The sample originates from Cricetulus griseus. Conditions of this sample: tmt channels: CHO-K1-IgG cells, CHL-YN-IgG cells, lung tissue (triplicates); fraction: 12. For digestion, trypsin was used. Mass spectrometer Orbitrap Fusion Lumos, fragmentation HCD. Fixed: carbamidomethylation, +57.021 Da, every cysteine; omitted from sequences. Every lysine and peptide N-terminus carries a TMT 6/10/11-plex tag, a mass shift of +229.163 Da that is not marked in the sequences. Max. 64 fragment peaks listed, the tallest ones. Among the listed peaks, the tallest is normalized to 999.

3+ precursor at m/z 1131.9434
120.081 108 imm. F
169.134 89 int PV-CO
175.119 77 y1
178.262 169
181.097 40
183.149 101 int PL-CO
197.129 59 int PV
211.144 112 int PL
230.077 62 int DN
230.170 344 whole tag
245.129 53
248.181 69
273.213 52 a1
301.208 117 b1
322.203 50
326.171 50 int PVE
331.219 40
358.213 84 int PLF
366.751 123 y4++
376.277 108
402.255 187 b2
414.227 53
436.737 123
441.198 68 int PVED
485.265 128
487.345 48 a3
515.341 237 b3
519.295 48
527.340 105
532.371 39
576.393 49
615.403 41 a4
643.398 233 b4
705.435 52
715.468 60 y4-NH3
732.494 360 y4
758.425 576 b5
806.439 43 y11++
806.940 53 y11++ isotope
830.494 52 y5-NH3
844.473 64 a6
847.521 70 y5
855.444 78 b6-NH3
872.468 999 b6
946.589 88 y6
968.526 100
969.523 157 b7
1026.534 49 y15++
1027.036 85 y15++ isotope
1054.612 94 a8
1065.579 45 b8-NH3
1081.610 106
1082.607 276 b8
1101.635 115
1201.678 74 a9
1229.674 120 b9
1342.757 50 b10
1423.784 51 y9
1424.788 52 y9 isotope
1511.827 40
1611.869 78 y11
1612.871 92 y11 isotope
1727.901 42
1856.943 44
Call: ATLQDNPLFLPVEDTSYQWVDSLKR, secure
Elemental formula: C149[13C]8H243N35[15N]2O46; Mass error: +1.8 ppm; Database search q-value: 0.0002; Measured neutral mass: 3392.808 Da; Stretches of unproven order: P11-D14, T15-S16, Y17-W19, S22-K24